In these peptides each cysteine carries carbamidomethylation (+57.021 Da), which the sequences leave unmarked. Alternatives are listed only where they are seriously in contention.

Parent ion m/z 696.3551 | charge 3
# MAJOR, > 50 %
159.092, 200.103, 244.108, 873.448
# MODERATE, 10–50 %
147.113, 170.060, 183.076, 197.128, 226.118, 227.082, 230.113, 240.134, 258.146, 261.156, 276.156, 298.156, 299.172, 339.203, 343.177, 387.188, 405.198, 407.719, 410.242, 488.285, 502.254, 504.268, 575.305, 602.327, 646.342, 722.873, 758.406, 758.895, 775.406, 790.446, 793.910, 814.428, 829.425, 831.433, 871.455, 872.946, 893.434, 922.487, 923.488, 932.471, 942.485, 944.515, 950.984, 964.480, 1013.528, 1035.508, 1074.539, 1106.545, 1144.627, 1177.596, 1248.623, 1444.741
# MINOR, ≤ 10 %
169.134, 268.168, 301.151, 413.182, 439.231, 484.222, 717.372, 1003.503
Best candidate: none found

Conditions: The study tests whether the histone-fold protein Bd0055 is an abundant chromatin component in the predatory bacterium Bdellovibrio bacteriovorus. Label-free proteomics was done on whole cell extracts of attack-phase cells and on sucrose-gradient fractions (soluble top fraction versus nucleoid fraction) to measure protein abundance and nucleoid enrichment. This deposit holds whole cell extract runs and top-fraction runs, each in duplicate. Digestion of the proteins employed trypsin. Fragmentation | HCD.